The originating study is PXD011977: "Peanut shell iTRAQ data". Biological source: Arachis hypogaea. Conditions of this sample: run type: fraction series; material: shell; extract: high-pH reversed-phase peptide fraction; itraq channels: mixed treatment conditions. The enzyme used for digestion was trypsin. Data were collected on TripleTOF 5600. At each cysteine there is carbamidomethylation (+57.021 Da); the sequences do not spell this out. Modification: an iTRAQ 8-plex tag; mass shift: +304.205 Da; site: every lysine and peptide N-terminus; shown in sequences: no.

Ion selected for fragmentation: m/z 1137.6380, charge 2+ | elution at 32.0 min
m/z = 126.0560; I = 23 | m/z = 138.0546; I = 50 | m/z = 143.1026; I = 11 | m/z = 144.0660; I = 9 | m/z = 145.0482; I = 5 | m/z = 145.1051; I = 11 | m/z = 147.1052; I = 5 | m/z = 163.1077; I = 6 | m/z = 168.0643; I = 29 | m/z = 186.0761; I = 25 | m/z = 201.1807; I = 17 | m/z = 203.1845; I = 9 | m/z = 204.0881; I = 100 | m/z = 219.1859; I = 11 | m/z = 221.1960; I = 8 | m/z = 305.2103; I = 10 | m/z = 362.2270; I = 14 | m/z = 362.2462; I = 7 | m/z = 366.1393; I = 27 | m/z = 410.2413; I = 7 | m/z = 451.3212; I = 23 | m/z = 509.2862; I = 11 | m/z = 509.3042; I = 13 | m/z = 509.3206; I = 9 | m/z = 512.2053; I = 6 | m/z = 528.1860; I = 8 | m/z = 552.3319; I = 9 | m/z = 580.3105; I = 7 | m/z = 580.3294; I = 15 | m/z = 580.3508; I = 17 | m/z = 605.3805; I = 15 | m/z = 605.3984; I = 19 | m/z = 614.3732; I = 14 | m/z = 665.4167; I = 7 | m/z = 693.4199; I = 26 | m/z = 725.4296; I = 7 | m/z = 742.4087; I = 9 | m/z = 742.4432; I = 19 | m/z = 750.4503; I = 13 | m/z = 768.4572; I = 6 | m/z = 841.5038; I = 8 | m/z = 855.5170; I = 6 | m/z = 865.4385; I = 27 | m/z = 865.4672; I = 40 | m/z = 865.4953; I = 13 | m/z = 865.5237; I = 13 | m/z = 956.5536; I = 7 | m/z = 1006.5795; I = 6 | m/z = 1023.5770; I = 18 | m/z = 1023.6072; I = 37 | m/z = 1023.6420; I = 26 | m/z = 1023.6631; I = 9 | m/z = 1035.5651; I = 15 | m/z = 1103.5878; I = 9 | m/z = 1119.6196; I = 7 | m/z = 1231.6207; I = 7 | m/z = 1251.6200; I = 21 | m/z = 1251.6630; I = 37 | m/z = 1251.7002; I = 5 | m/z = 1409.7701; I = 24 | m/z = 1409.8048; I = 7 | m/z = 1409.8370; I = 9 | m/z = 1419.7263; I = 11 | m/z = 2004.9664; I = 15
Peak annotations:
  865.47 b6+
  1251.66 b10+
  1023.61 y6+
  693.42 b4+
  451.32 y1+
  742.44 y3+
  1035.57 b8+
  580.33 b3+
  614.37 y2+
  362.23 b1+
  750.45 b5+
  509.30 b2+
  1419.73 b12+
  305.21 whole tag
  552.33 a3+
  1119.62 b9-NH3+
  1409.80 y10+
  1006.58 y6-NH3+
  855.52 y4+
Ranked matches:
1. GFAIGN[+0.9840]GLTDPAIQYK (confidence 0.99)
Mods: deamidation on N6
Molecular formula: C90[13C]14H164N24[15N]2O30
Theoretical neutral mass: 2273.2517 Da
Precursor mass error: +4.3 ppm
Intensity explained: 32%
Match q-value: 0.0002
Precursor neutral mass: 2273.261 Da
Residues whose order the peaks leave open: G7-L8, T9-D10, P11-A12